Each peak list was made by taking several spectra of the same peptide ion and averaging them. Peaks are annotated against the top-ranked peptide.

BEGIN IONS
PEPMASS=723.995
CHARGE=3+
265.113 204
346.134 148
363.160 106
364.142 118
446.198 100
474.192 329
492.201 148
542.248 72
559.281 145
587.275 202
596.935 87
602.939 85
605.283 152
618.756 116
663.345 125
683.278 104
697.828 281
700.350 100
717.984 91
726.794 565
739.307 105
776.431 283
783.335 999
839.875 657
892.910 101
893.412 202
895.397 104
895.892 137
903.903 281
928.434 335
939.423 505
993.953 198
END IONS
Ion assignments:
ion	m/z
y5	739.307
y7	939.423
y9^2	618.756
y10^2	683.278
y11^2	726.794
y12^2	783.335
y13^2	839.875
y14^2	903.903
y14^3	602.939
b3	364.142
b4	492.201
b5	605.283
y14-17^2	895.397
b3-18	346.134
b4-18	474.192
b5-18	587.275
b6-18	700.350
a2	265.113
precursor-18^3	717.984
internal-YAQ	363.160
y14-17^2+i	895.892
Best candidate: EYAQILSEC[Carbamidomethyl]HSLFC[Carbamidomethyl]EQR (99%)
Modified residues: carbamidomethylation on C9 and carbamidomethylation on C14
Formula: C92H140N26O31S2
Intensity explained: 73%
Stretches of unproven order: E1-A3, C9-H10, S11-L12, F13-R17

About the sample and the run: Sample species: Zea mays. The method of fragmentation was CID.